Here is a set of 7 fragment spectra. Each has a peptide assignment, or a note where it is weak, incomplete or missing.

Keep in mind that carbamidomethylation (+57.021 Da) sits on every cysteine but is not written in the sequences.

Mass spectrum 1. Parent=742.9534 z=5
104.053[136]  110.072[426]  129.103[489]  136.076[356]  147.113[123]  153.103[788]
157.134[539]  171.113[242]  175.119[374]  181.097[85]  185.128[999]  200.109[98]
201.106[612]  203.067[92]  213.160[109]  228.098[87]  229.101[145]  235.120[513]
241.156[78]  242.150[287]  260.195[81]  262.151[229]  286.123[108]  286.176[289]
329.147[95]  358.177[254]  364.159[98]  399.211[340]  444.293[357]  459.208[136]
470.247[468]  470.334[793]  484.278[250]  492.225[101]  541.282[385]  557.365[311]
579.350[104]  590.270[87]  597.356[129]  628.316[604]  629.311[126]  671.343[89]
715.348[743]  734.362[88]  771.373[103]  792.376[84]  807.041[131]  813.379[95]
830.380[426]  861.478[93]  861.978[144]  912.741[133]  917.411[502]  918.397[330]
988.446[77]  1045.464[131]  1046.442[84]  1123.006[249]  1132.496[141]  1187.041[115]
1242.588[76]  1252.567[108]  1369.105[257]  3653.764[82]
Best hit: LATPMGSTTIPHEQPAGRPGAQGYSASGASDSSAAHSR with an M+2 precursor
Probability correct: 0.75
Runners-up: LATPMGSTTIPHEQ[Deamidated]PAGRPGAQGYSASGASDSSAAHSR with an M+1 precursor 0.10
The 1 Da shift has two readings: isotope or deamidation.
Protein's organism: Neurospora crassa
Fragment matches for the leading candidate:
ion	m/z
immonium M	104.05
immonium H	110.07
immonium Y	136.08
a2+	157.13
y1+	175.12
y5+++	181.10
b2+	185.13
y3++	200.11
int. PM-CO	201.11
int. SD	203.07
int. PM	229.10
int. PH	235.12
y2+	262.15
int. PMG	286.12
b3+	286.18
y7++	358.18
int. PHE	364.16
y3+	399.21
y9++	459.21
y4+	470.25
y5+	541.28
y6+	628.32
y7+	715.35
y8+	830.38
y9+	917.41
y10+	988.45
y11+	1045.46
y24++	1123.01
y12+	1132.50
y25++	1187.04

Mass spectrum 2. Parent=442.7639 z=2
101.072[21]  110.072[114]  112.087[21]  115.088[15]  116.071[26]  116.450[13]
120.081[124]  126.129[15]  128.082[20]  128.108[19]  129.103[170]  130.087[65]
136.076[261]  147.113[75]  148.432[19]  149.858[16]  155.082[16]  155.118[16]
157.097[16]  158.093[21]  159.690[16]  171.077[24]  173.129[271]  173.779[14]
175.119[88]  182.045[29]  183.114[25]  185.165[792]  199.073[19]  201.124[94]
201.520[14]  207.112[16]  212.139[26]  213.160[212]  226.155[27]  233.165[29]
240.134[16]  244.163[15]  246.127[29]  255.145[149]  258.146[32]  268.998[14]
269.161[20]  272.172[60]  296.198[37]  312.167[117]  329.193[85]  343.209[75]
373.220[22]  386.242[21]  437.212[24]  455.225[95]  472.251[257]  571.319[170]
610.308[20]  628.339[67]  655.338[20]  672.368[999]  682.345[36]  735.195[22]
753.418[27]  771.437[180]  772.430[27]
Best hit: IVTVE[Methyl]GPR
Probability correct: 0.90
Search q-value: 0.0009
Protein's organism: Neurospora crassa
Fragment matches:
ion	m/z
immonium R-NH3	112.09
int. GP	155.08
y1-NH3+	158.09
int. VT-CO	173.13
y1+	175.12
int. VT-H2O	183.11
a2+	185.17
int. VT	201.12
b2+	213.16
y2-NH3+	255.15
y2+	272.17
b3-H2O+	296.20
y3-NH3+	312.17
y3+	329.19
y4-NH3+	455.23
y4+	472.25
y5+	571.32
y6-NH3+	655.34
y6+	672.37
y7+	771.44

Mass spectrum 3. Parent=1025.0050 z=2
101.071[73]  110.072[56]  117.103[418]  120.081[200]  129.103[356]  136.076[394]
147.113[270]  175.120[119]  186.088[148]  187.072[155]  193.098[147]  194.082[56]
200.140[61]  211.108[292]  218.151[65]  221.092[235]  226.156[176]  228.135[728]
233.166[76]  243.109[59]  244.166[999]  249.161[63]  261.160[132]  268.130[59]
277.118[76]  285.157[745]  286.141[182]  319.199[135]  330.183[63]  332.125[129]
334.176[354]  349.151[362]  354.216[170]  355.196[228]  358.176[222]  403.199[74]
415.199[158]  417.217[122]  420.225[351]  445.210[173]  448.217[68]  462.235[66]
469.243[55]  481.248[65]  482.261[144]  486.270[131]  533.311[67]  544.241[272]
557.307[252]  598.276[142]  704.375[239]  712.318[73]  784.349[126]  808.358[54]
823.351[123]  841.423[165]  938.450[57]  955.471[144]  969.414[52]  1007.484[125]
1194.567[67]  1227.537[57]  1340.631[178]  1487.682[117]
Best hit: VQGYLFEQQNHFANQPK with an M+1 precursor
Probability correct: 0.99
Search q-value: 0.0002
Protein's organism: Neurospora crassa
Fragment matches:
ion	m/z
immonium Q	101.07
immonium H	110.07
immonium F	120.08
y1-H2O+	129.10
immonium Y	136.08
y1+	147.11
int. QG	186.09
int. GY-CO	193.10
a2+	200.14
b2-NH3+	211.11
int. GY	221.09
y2-H2O+	226.16
b2+	228.14
int. LF-CO	233.17
int. QN	243.11
y2+	244.17
int. LF	261.16
b3-NH3+	268.13
int. FE	277.12
b3+	285.16
int. GYL	334.18
int. QGY	349.15
y3-H2O+	354.22
y3-NH3+	355.20
a4+	420.23
b4+	448.22
int. QGYL	462.24
y4-NH3+	469.24
int. GYLF	481.25
y4+	486.27
y5+	557.31
y6+	704.38
y7+	841.42
y8-NH3+	938.45
y8+	955.47
y10-NH3+	1194.57
y11+	1340.63
y12+	1487.68

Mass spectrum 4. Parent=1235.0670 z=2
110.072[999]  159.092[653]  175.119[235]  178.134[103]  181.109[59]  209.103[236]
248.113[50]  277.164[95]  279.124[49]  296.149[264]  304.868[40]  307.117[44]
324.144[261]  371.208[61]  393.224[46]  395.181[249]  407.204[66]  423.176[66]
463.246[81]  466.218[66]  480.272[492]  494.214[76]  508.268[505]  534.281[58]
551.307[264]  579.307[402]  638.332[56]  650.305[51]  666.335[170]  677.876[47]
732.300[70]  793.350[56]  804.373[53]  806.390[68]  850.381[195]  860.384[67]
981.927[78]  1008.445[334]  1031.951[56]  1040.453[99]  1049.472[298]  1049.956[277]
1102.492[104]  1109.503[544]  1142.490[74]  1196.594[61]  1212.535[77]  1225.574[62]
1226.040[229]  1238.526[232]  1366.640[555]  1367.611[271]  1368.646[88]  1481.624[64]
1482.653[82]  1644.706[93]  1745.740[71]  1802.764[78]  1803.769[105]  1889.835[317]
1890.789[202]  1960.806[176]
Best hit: LAWHASGTYDKETGTGGSNGATMR with an M+1 precursor
Probability correct: 0.99
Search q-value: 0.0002
Protein's organism: Neurospora crassa
Fragment matches:
ion	m/z
immonium H	110.07
immonium W	159.09
y1+	175.12
int. HA-CO	181.11
int. HA	209.10
int. WH-CO	296.15
int. WH	324.14
b3+	371.21
int. AWH	395.18
y3+	407.20
int. AWHA	466.22
a4+	480.27
b4+	508.27
a5+	551.31
b5+	579.31
b6+	666.34
y8+	793.35
b8-H2O+	806.39
y9+	850.38
y11+	1008.45
y21-H2O++	1040.45
y21++	1049.47
b10+	1102.49
y12+	1109.50
y22++	1142.49
prec-H2O++	1225.57
prec-NH3++	1226.04
y13+	1238.53
y14+	1366.64
y16+	1644.71
y18+	1802.76
y18+ 13C	1803.77
y19+	1889.84

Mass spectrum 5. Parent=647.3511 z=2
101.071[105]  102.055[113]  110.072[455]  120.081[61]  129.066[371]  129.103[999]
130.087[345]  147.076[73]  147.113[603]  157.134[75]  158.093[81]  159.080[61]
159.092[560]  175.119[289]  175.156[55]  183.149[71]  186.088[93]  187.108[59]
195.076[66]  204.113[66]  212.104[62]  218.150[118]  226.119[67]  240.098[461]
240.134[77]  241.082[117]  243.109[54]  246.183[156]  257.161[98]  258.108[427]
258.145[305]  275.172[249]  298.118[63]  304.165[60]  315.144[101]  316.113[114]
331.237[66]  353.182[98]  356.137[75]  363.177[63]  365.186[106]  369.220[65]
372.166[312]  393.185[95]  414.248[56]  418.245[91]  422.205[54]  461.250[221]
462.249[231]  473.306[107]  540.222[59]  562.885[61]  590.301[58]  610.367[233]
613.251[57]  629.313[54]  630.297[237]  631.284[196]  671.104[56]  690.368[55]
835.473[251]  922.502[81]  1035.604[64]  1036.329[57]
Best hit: EQLSPQHVQVK with an M+1 precursor
Probability correct: 0.99
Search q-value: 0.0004
Protein's organism: Neurospora crassa
Fragment matches:
ion	m/z
immonium Q	101.07
a1+	102.06
immonium H	110.07
y1-H2O+	129.10
y1-NH3+	130.09
y1+	147.11
b2-H2O+	240.10
b2-NH3+	241.08
y2+	246.18
b2+	258.11
b3-H2O+	353.18
int. PQH	363.18
y7++	418.25
int. PQHV	462.25
y4+	473.31
int. PQHVQ	590.30
y5+	610.37
y7+	835.47
y8+	922.50
y9+	1035.60

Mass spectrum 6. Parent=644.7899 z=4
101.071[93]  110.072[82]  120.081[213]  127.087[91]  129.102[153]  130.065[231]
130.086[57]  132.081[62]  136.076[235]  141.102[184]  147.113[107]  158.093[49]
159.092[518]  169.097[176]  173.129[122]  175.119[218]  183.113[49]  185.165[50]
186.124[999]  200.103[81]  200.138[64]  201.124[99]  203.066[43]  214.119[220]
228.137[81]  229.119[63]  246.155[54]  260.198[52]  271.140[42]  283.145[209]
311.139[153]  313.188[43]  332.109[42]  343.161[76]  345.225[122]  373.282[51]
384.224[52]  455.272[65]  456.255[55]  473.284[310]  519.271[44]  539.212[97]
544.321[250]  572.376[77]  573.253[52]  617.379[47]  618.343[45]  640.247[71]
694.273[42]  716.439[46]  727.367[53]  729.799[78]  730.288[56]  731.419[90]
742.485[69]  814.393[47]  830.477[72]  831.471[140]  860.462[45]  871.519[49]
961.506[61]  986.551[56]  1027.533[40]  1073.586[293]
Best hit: FYAPWCHHCQAMAANWAQVAR with an M+1 precursor
Probability correct: 0.85
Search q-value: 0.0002
Protein's organism: Neurospora crassa
Fragment matches:
ion	m/z
immonium Q	101.07
immonium H	110.07
immonium F	120.08
immonium Y	136.08
y1-NH3+	158.09
immonium W	159.09
y1+	175.12
y2+	246.16
a2+	283.15
b2+	311.14
y3+	345.23
y4-H2O+	455.27
y4-NH3+	456.26
y4+	473.28
y5+	544.32
b10++	694.27
b11++	729.80

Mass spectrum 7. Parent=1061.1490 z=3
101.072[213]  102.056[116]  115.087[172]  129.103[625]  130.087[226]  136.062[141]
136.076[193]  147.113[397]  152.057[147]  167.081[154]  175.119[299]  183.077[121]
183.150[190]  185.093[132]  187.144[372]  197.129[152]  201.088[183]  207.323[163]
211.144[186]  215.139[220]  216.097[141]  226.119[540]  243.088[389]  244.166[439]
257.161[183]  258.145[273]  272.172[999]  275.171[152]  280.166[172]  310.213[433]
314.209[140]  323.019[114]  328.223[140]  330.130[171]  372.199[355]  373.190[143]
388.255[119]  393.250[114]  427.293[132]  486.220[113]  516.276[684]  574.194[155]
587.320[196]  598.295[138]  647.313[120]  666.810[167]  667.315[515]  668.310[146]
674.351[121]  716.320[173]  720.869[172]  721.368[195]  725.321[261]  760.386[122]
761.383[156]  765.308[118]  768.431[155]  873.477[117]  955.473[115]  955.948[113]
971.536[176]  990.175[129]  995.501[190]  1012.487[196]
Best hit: SQRPES[Phospho]PDREESS[Phospho]PPAQGVIIEDQLQK with an M+1 precursor
Probability correct: 0.60
Runners-up: SQRPES[Phospho]PDREES[Phospho]SPPAQGVIIEDQLQK with an M+1 precursor 0.20; SQRPESPDREES[Phospho]S[Phospho]PPAQGVIIEDQLQK with an M+1 precursor 0.10
Too few site-determining ions to place the modification firmly.
Protein's organism: Neurospora crassa
Fragment matches for the leading candidate:
ion	m/z
immonium Q	101.07
immonium E	102.06
y1-H2O+	129.10
y1-NH3+	130.09
y1+	147.11
b2+	216.10
y2-H2O+	257.16
y2-NH3+	258.15
y2+	275.17
b3+	372.20
y3+	388.26
b5+	598.30
b6-H3PO4+	667.32
y6+	760.39
y6+ 13C	761.38
y14++	768.43
y7+	873.48

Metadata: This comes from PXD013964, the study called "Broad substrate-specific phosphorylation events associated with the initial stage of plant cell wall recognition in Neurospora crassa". The sample originates from Neurospora crassa. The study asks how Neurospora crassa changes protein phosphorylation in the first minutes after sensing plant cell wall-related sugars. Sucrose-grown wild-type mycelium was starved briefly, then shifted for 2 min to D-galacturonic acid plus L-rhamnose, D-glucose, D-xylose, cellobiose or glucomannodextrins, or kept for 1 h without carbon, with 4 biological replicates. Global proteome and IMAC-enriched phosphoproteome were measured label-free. Mycelia lysed, reduced, alkylated, trypsin digested, C18 desalted; 200 µg peptides enriched for phosphopeptides by Fe3+-NTA IMAC; label-free LC-MS/MS on Q Exactive (HF) for global and phospho-proteome. Digestion was done with trypsin.